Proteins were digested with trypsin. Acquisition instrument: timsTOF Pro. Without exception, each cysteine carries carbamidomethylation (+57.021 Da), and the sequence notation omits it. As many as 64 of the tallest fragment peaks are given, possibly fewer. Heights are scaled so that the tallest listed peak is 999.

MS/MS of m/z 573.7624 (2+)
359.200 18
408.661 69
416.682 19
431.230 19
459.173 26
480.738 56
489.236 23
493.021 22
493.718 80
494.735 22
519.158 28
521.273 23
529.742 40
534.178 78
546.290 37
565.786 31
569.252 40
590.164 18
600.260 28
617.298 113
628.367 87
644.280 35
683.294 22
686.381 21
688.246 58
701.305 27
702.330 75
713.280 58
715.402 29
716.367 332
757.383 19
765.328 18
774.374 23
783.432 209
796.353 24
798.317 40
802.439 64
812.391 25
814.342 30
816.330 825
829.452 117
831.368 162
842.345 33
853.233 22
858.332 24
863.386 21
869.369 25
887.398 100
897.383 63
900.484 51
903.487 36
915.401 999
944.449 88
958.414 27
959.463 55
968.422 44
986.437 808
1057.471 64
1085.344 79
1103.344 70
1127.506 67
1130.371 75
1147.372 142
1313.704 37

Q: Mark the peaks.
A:
644.280: b6
701.305: b7 +G
816.330: b8 +D
408.661: b8 2+
915.401: b9 +V
986.437: b10 +A
493.718: b10 2+
1057.471: b11 +A
569.252: b5-H2O
683.294: b7-H2O
798.317: b8-H2O
897.383: b9-H2O
968.422: b10-H2O
887.398: a9

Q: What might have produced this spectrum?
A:
  KVDDEGGDVAAA, probability 99%

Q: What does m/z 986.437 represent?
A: m/z 986.437 is b10: the first 10 residues (KVDDEGGDVA), charge 1+.

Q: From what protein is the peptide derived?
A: STI1 domain-containing protein (PDIGIT_LOCUS1198, A0A9W4XDS8), residues 282 to 293.

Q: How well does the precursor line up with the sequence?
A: Calc. m/z 573.7673, error -8.5 ppm.

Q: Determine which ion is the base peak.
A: The ion observed at m/z 915.401 is b9. It represents the first 9 residues (KVDDEGGDV), charge 1+.